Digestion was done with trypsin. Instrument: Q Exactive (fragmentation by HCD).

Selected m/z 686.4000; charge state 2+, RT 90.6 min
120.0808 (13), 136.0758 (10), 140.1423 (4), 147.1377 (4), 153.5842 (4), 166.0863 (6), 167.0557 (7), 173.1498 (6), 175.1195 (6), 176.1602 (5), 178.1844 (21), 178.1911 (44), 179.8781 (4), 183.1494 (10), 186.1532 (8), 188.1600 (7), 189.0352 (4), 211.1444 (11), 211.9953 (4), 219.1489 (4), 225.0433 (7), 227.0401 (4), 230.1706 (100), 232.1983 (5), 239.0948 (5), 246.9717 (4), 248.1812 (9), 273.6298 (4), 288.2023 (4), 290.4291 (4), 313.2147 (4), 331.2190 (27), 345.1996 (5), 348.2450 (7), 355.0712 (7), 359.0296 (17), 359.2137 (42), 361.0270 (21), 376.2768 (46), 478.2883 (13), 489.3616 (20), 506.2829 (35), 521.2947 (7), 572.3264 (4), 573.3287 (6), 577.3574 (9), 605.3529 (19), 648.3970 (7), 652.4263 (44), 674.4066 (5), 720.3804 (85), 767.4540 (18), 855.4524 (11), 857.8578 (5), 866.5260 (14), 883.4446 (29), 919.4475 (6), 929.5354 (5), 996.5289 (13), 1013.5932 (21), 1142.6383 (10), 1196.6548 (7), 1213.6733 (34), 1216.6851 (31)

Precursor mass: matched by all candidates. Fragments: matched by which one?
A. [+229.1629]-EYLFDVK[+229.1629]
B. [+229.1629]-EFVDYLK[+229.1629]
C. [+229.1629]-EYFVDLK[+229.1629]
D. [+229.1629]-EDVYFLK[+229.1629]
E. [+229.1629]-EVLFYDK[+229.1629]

[+229.1629]-EFVDYLK[+229.1629], listed as B.

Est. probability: 0.99
Explained peaks:
120.0808,F immonium
136.0758,Y immonium
230.1706,tag ion
331.2190,a1
359.2137,b1
376.2768,y1
478.2883,a2
489.3616,y2
506.2829,b2
577.3574,a3
605.3529,b3
652.4263,y3
720.3804,b4
767.4540,y4
855.4524,a5
866.5260,y5
883.4446,b5
996.5289,b6
1013.5932,y6